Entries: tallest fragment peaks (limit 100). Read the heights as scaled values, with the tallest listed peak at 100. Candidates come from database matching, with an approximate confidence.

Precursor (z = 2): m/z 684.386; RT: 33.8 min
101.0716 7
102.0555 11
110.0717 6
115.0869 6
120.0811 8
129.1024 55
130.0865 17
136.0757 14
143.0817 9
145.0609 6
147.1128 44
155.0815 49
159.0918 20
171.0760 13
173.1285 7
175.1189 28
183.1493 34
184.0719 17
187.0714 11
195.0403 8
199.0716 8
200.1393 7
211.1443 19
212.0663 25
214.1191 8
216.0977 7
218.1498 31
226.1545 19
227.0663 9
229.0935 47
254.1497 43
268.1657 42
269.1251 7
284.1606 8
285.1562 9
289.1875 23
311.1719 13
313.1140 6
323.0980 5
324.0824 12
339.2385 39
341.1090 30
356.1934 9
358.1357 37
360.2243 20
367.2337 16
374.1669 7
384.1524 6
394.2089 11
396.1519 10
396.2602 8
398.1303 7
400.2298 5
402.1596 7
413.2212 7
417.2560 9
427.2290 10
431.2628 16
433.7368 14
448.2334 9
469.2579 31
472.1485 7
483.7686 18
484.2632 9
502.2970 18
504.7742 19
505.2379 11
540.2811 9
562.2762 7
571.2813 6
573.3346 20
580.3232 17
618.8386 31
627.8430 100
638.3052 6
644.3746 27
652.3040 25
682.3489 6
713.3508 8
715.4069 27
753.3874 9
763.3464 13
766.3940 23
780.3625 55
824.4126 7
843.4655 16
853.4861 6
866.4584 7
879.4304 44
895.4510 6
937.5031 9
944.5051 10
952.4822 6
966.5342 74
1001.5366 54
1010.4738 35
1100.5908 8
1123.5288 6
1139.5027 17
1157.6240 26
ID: LPGVGTQAAAAAAAAK, confident
Chemical formula: C59H102N18O19; Theoretical neutral mass: 1366.7569 Da; Backbone bonds with an ion: 15 of 15; Order not shown by the fragments: none
Peak labels: 101.0716 [immonium Q] | 129.1024 [y1-H2O] | 130.0865 [y1-NH3] | 147.1128 [y1] | 183.1493 [a2] | 200.1393 [y2-H2O] | 211.1443 [b2] | 214.1191 [internal-GVG] | 218.1498 [y2] | 254.1497 [internal-PGV] | 268.1657 [b3] | 285.1562 [internal-AAAA] | 289.1875 [y3] | 311.1719 [internal-PGVG] | 339.2385 [a4] | 360.2243 [y4] | 367.2337 [b4] | 431.2628 [y5] | 502.2970 [y6] | 540.2811 [internal-PGVGTQ] | 573.3346 [y7] | 618.8386 [y15-H2O 2+] | 627.8430 [y15 2+] | 644.3746 [y8] | 715.4069 [y9] | 843.4655 [y10] | 937.5031 [b11] | 944.5051 [y11] | 1001.5366 [y12] | 1157.6240 [y14]

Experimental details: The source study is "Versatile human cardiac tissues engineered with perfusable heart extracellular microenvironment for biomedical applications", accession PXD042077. The specimen is from Sus scrofa domesticus. Experimental condition: material: decellularized heart extracellular matrix hydrogel. Proteolytic enzyme: trypsin. These are HCD spectra acquired on Q Exactive HF.